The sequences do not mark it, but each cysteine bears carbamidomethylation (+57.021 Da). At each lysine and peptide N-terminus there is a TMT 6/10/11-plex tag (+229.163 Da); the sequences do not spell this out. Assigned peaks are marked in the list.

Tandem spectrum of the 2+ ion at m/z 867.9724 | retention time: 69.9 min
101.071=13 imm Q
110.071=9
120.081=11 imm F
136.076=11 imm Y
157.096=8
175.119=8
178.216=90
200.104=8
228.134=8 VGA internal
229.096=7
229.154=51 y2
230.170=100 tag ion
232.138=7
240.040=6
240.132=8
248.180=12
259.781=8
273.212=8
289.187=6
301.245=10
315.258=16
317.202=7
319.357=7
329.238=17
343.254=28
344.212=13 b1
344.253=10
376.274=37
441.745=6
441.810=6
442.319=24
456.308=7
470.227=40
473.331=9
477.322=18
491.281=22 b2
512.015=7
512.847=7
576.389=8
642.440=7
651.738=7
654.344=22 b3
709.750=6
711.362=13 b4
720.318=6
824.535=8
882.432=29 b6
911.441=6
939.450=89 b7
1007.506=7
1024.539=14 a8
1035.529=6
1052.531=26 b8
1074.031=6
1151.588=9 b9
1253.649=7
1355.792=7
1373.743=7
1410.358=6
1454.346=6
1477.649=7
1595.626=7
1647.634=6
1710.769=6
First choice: NFYGGNGIVGAQVPL
Conf.: very high
PTMs: only the fixed ones
Formula: C77[13C]4H124N19[15N]O22
Share of listed intensity explained: 43%
Cleavages seen: 9 of 14
Observed mass: 1733.930 Da
Cleavage: one end was not made by the enzyme
Order taken from the database: G5-N6, G10-V13, P14-L15

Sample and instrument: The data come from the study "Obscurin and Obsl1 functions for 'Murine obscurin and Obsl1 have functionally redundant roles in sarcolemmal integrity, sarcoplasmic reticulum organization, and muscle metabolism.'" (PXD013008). In terms of species, the sample is from Mus musculus. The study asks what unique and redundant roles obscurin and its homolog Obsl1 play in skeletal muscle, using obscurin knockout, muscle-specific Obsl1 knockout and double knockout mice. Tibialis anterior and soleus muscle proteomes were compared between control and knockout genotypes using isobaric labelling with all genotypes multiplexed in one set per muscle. The sample: run type: fraction series; material: tibialis anterior muscle. Digestion: trypsin. Precursors were fragmented using HCD; instrument: LTQ Orbitrap Elite.